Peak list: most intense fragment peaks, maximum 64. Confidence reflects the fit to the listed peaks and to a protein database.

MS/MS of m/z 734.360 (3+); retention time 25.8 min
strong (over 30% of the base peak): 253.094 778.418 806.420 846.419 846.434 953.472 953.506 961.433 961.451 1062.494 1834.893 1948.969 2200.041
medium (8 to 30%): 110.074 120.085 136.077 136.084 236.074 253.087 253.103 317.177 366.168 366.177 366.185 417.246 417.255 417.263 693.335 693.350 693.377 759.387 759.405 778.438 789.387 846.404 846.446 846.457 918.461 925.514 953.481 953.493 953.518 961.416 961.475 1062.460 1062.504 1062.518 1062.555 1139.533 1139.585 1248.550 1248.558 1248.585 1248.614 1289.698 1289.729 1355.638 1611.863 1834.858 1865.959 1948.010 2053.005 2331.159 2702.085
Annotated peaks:
y3 +RIE 417.246
y6 +NLD 759.405
y7 +S 846.434
y8 +D 961.451
y9 +T 1062.504
y10 +W 1248.585
y15^2+ 918.461
y16 +L 1948.969
b2 +DH 253.094
b3 +L 366.177
b6 +GRN 693.350
b7 +I 806.420
b8 +F 953.493
b9 +W 1139.585
b11 +TD 1355.638
b7-NH3 789.387
imm. H 110.074
Putative peptide: DHLGRNIFWTDSNLDRIE (prob. 99%)
Modifications: none | Chemical formula: C96H145N29O31 | Calculated mass: 2200.0661 Da | Bonds covered: 10 of 17 | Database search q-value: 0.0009 | Taxon: Homo sapiens | Observed mass: 2200.058 Da

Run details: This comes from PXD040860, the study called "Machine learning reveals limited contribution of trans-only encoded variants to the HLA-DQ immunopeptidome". The biological material was derived from Homo sapiens. Recorded for this sample: run type: fraction series; strain: IHW09084; material: HLA-homozygous B lymphoblastoid cells; medium: RPMI with 15% fetal bovine serum and sodium pyruvate; extract: HLA-DQ-bound peptides (SPVL3 antibody affinity eluate); fraction: RP-HPLC fraction 23. Which protease was used? None; the peptides were measured undigested. Acquired on TripleTOF 5600.